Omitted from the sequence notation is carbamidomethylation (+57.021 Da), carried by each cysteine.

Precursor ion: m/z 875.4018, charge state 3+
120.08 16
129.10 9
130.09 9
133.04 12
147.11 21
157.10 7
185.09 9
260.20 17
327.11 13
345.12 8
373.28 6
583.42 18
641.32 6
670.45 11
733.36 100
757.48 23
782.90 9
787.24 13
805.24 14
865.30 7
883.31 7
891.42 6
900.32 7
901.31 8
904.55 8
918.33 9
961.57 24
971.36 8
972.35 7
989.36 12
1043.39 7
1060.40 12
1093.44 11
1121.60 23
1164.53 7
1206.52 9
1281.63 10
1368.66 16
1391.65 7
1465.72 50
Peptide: ESDENDDLAAVPSCCGFSSPLLIK (confidence 99%)
Mods: only the fixed ones | Mass error: +2.1 ppm | Share of listed intensity explained: 91% | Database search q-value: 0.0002 | Specificity: one end was not made by the enzyme | Order not shown by the fragments: E1-D7, P20-L21
Fragment matches: 147.11 y1, 260.20 y2, 373.28 y3, 583.42 y5, 670.45 y6, 757.48 y7, 904.55 y8, 961.57 y9, 1121.60 y10, 1281.63 y11, 641.32 y11++, 1368.66 y12, 1465.72 y13, 733.36 y13++, 782.90 y14++, 805.24 b7, 918.33 b8, 989.36 b9, 1060.40 b10, 129.10 y1-H2O, 130.09 y1-NH3, 787.24 b7-H2O, 900.32 b8-H2O, 901.31 b8-NH3, 971.36 b9-H2O, 972.35 b9-NH3, 1043.39 b10-NH3, 157.10 int. PS-CO, 185.09 int. PS, 327.11 int. PSC-H2O, 345.12 int. PSC, 120.08 immonium F, 133.04 immonium C(cam)

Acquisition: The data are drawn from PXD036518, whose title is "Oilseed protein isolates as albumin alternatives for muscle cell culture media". Sample details: organism: Brassica napus; material: rapeseed protein isolate; extract: alkaline extraction, acid precipitation, soluble at pH 7.2, ultrafiltration 3 kDa. Protease for the digest: trypsin. Acquisition details: instrument Orbitrap Exploris 480, fragmentation HCD.